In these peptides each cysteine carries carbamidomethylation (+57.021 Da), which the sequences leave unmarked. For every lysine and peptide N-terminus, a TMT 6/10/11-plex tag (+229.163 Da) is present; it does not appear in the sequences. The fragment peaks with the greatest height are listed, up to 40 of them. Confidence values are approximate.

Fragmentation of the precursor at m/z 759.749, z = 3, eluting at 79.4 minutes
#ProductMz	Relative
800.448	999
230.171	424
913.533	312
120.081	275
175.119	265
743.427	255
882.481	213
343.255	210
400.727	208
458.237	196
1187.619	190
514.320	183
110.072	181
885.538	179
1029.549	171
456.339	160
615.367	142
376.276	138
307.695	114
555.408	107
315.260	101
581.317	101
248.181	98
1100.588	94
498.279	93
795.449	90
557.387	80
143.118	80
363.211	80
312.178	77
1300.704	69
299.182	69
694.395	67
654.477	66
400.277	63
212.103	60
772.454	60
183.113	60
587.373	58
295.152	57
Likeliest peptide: LGNTQGIISAFSTIM[+15.9949]SVHR [99%]
Protein: ATP synthase peripheral stalk subunit OSCP, mitochondrial (Atp5po, Q9DB20) | Location: 118-136 | Taxon: Mus musculus | Precursor neutral mass: 2276.225 Da | Order not fixed by the main ion series: I8-M15, S16-V17
Fragment matches: 175.119 is y1, 312.178 is y2, 498.279 is y4, 343.255 is b1, 400.277 is b2, 514.320 is b3, 615.367 is b4, 743.427 is b5, 800.448 is b6, 913.533 is b7, 295.152 is y2-NH3, 581.317 is y5-CH4SO, 795.449 is y7-CH4SO, 882.481 is y8-CH4SO, 1029.549 is y9-CH4SO, 1100.588 is y10-CH4SO, 1187.619 is y11-CH4SO, 1300.704 is y12-CH4SO, 315.260 is a1, 587.373 is a4, 772.454 is a6, 885.538 is a7, 110.072 is imm(H), 120.081 is imm(F), 230.171 is intact tag

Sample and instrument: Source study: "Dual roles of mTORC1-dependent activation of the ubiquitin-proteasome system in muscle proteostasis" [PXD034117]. Source species: Mus musculus. Sample details: material: skeletal muscle. Digestion: trypsin. MS instrument: Q Exactive HF.